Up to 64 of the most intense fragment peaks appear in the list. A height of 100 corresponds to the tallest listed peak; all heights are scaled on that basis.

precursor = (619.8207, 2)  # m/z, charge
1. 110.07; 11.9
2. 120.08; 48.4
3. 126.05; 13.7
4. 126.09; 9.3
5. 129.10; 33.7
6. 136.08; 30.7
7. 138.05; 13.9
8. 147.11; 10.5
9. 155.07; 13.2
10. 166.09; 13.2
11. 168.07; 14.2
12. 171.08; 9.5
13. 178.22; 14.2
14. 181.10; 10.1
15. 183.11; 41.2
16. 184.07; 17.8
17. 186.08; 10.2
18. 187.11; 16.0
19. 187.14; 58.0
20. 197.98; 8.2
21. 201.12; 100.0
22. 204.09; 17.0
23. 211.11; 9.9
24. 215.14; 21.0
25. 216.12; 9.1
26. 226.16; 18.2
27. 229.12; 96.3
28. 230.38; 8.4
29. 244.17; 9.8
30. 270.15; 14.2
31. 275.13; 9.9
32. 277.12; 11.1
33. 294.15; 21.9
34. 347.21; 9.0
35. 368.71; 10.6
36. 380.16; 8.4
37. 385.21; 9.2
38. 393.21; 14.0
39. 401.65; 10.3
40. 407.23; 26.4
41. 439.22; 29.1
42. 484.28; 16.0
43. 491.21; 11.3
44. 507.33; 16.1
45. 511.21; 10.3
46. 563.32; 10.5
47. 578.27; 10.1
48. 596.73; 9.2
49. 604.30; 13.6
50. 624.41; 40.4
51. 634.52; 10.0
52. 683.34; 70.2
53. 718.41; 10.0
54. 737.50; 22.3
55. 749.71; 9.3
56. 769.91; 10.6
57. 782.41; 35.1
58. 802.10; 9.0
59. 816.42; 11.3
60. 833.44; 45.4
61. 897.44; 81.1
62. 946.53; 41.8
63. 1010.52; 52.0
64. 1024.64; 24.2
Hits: {"EVIDVFEIM(+15.99)K": 0.99}
Modifications: oxidation on M9
Elemental formula: C56H91N11O18S
Calculated mass: 1237.6264 Da
Share of listed intensity explained: 51%
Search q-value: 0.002
Observed mass: 1237.627 Da
Stretches of unproven order: E1-V2, F6-E7
Annotated peaks: 120.08 = Imm-F, 129.10 = y1-18, 147.11 = y1, 201.12 = a2, 211.11 = b2-18, 229.12 = b2, 277.12 = y2-17, 294.15 = y2, 407.23 = y3, 439.22 = b4-18, 491.21 = internal DVFE, 683.34 = y5, 718.41 = y6-64, 782.41 = y6, 833.44 = y7-64, 897.44 = y7, 946.53 = y8-64, 1010.52 = y8

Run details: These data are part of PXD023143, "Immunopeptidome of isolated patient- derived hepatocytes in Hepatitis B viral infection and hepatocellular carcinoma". Source organism: Homo sapiens. The sample: extract: HLA-I bound peptides (immunoprecipitation). Digestion: none; peptides measured without protease treatment. Instrument: Orbitrap Fusion Lumos; fragmentation: HCD.